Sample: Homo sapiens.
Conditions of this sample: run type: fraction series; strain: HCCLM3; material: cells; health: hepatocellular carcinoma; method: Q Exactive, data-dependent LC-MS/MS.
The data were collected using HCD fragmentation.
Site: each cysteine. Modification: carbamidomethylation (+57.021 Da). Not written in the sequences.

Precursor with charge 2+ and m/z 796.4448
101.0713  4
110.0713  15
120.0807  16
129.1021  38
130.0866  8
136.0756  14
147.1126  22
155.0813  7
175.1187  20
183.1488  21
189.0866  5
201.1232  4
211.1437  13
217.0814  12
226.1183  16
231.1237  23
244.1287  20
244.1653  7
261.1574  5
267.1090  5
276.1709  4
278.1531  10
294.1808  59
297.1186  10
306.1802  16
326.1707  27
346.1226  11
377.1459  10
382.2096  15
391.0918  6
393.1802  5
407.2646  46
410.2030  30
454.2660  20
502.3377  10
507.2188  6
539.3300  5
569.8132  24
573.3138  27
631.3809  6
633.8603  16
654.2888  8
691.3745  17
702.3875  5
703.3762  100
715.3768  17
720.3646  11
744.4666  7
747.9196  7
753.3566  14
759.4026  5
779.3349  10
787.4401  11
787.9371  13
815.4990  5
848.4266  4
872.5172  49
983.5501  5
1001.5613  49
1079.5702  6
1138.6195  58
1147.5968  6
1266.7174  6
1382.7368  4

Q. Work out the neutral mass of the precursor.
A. First m/z − 1.00728, then × 2: 1590.875 Da.

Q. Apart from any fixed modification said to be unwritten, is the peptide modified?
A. No modifications to list.

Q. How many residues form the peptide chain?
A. It has 14 residues.

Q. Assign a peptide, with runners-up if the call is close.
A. PLDKHEGALETLLR 99%

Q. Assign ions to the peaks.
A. 110.07 = immonium H, 175.12 = y1, 183.15 = a2, 211.14 = b2, 244.13 = int. DK, 267.11 = int. HE, 326.17 = b3, 454.27 = b4, 502.34 = y4, 569.81 = y10²⁺, 573.31 = b5-H2O, 631.38 = y5, 633.86 = y11²⁺, 691.37 = y12²⁺, 720.36 = b6, 744.47 = y6, 747.92 = y13²⁺, 787.44 = parent-H2O²⁺, 787.94 = parent-NH3²⁺, 815.50 = y7, 848.43 = b8, 872.52 = y8, 983.55 = y9-H2O, 1001.56 = y9, 1138.62 = y10, 1266.72 = y11

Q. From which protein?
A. Programmed cell death 6-interacting protein (PDCD6IP, Q8WUM4), residues 57 to 70.